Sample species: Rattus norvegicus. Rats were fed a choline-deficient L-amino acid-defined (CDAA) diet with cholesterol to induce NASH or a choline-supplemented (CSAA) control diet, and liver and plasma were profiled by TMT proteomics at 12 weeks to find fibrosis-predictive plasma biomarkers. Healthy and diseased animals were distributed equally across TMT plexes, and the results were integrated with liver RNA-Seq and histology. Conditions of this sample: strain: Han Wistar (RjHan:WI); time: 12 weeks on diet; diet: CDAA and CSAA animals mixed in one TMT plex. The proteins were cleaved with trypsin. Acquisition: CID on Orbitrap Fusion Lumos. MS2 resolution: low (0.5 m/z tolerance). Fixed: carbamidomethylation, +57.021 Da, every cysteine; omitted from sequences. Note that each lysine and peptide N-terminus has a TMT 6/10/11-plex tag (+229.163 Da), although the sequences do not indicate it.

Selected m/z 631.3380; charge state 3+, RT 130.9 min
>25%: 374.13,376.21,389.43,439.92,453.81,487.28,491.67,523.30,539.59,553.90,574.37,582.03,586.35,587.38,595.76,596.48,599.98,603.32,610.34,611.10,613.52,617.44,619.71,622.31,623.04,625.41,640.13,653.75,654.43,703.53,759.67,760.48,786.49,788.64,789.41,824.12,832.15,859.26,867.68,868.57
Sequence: YLRDEAEAEVLGAAR - high, 99%
Elemental formula: C79[13C]4H135N22[15N]O27
Calculated monoisotopic mass: 1891.0002 Da
Mass error: -4.3 ppm
Cleavages seen: 8 of 14
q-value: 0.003
From protein: Polyprenol dehydrogenase (Dhrsx, A0A8J8YGQ6)
Residues: 292-306
Order not fixed by the main ion series: Y1-D4, A6-E7, A8-E9, A14-R15
Annotated peaks:
788.64: b12++
703.53: b10++
653.75: b9++
453.81: b5++
824.12: b13++
625.41: precursor-H2O+++
389.43: b4++
553.90: b7++
786.49: y8+
487.28: y5+
586.35: y6+
374.13: y4+
759.67: b11++ or b4-H2O+